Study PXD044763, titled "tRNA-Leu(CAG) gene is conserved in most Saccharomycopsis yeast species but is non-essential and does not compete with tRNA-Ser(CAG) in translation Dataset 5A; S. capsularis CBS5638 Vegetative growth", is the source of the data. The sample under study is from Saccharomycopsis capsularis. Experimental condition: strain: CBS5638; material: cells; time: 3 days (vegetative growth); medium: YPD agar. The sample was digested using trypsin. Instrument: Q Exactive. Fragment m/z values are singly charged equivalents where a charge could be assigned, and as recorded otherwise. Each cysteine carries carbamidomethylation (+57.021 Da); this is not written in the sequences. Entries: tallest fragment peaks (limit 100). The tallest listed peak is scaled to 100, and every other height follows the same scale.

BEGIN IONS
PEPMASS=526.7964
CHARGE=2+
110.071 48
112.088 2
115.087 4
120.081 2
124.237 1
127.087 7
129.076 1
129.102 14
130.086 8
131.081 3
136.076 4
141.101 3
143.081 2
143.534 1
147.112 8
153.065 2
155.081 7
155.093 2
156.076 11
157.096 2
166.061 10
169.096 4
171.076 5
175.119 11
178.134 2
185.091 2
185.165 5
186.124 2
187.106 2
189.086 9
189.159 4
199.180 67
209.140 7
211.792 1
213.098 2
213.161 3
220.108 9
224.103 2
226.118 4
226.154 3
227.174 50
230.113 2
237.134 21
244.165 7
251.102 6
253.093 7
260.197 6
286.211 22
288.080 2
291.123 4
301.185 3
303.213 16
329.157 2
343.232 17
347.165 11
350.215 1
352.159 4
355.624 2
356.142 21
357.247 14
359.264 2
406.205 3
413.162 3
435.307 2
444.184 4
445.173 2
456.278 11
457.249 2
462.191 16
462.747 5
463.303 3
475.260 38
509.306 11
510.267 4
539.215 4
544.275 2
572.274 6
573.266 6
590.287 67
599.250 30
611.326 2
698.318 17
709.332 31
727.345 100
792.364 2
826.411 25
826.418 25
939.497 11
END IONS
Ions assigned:
- y1 +K, 147.112
- y2 +R, 303.213
- y4 +GD, 475.260
- y5 +N[+0.9840], 590.287
- y6 +H, 727.345
- y7 +V, 826.418
- y8 +I, 939.497
- b2 +II, 227.174
- b4 +VH, 463.303
- y1-H2O, 129.102
- y1-NH3, 130.086
- y4-H2O, 457.249
- y5-H2O, 572.274
- y5-NH3, 573.266
- y6-H2O, 709.332
- a2, 199.180
- a4, 435.307
- internal-IV-CO, 185.165
- internal-VH-CO, 209.140
- internal-IV, 213.161
- internal-VH, 237.134
- internal-HN[+0.9840], 253.093
- internal-N[+0.9840]GD, 288.080
- internal-GDR, 329.157
- internal-IVH, 350.215
- internal-VHN[+0.9840], 352.159
- internal-N[+0.9840]GDR, 444.184
- imm. H, 110.071
- imm. R-NH3, 112.088
First choice: IIVHN[+0.9840]GDRK
Est. probability: 0.99
PTMs: deamidation on N5 | Molecular formula: C45H77N15O14 | Source protein: L8 (DASC09_048840, A0AAV5QSU0) | Precursor neutral mass: 1051.578 Da | Order taken from the database: G6-D7